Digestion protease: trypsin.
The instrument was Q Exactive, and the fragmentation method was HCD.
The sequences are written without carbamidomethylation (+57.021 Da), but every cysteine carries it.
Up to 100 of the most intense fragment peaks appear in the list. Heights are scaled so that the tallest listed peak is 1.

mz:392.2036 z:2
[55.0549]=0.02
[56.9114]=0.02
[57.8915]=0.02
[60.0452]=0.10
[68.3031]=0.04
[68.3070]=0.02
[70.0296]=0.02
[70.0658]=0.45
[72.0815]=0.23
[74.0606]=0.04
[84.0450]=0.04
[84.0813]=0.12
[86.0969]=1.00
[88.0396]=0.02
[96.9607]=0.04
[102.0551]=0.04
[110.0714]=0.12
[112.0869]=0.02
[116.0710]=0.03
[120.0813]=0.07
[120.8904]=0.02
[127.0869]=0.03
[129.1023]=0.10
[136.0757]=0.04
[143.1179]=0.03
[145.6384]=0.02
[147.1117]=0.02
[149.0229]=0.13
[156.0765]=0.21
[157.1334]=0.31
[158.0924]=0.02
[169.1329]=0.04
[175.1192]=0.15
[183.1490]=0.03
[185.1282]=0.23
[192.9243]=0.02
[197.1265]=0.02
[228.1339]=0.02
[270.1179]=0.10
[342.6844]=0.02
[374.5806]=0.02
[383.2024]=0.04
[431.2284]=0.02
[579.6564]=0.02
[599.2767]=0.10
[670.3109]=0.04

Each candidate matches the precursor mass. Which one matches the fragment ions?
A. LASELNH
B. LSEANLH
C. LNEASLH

Option A.

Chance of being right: 95%
Fragment annotation:
  60.0452 immonium S
  84.0450 immonium E-H2O
  86.0969 immonium L/I
  102.0551 immonium E
  110.0714 immonium H
  156.0765 y(1)
  157.1334 a(2)
  185.1282 b(2)
  228.1339 int(LN)
  270.1179 y(2)
  383.2024 y(3)
  599.2767 y(5)
  670.3109 y(6)